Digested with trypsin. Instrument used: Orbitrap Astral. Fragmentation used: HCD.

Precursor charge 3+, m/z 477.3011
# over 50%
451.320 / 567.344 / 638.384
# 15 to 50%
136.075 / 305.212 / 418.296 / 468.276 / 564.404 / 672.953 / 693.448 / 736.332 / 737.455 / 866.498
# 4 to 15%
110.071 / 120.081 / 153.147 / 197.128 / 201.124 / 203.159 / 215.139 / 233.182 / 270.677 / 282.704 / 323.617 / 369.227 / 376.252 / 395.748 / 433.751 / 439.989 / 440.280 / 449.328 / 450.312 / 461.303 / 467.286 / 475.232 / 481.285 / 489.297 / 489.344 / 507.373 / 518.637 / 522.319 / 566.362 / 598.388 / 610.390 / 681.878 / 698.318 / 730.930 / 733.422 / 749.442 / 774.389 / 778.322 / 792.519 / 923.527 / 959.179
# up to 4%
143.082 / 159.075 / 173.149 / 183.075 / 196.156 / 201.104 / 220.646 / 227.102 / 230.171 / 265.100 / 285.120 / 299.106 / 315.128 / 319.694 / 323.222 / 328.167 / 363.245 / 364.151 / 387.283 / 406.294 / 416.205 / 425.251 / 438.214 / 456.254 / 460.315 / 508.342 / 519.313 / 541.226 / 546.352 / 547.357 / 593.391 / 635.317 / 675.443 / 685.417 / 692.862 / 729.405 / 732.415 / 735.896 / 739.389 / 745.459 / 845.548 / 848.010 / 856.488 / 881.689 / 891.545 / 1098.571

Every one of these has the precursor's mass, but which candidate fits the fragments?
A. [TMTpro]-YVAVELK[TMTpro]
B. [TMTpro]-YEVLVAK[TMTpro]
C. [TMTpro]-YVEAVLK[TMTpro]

Candidate A. Matching the b and y ions to the spectrum gives 10 for A, 2 for B and 6 for C.

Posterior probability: 0.98
Peak annotations:
- 136.075: imm(Y)
- 282.704: y2 2+
- 305.212: intact tag
- 440.280: a1
- 451.320: y1
- 468.276: b1
- 564.404: y2
- 567.344: b2
- 610.390: a3
- 638.384: b3
- 675.443: y3-H2O
- 693.448: y3
- 737.455: b4
- 792.519: y4
- 845.548: y5-H2O
- 866.498: b5